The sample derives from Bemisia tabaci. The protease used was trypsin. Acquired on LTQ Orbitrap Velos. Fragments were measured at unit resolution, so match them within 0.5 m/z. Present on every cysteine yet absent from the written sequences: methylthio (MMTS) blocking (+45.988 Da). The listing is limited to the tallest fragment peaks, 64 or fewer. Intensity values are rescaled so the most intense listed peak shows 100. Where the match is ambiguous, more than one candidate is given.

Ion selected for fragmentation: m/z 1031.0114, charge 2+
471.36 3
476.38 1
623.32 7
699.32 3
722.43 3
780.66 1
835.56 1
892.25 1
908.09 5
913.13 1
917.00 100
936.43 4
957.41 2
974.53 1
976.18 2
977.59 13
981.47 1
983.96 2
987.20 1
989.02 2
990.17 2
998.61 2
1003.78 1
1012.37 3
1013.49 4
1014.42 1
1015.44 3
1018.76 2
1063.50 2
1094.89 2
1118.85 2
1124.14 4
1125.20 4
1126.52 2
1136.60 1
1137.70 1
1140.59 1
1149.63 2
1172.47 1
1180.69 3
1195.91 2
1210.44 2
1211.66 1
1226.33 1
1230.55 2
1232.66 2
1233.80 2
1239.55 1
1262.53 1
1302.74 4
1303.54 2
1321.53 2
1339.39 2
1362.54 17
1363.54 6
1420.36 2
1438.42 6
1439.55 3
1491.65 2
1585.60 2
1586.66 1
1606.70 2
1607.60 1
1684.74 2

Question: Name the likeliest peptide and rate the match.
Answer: DIPEDEPESLTLVFVETK, probability 0.90

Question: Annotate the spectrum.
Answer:
623.32 y(5)
699.32 b(6)
722.43 y(6)
917.00 y(16)++
936.43 y(8)
1012.37 b(9)
1125.20 b(10)
1362.54 y(12)
1363.54 y(12) 13C
1438.42 b(13)
1439.55 b(13) 13C
1606.70 y(14)
1607.60 y(14) 13C
1684.74 b(15)

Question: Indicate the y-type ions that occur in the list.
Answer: y5, y6, y8, y12, y14 and y16.

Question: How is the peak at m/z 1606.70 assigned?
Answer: Identity of m/z 1606.70: y(14) - the last 14 residues (DEPESLTLVFVETK), charge 1+.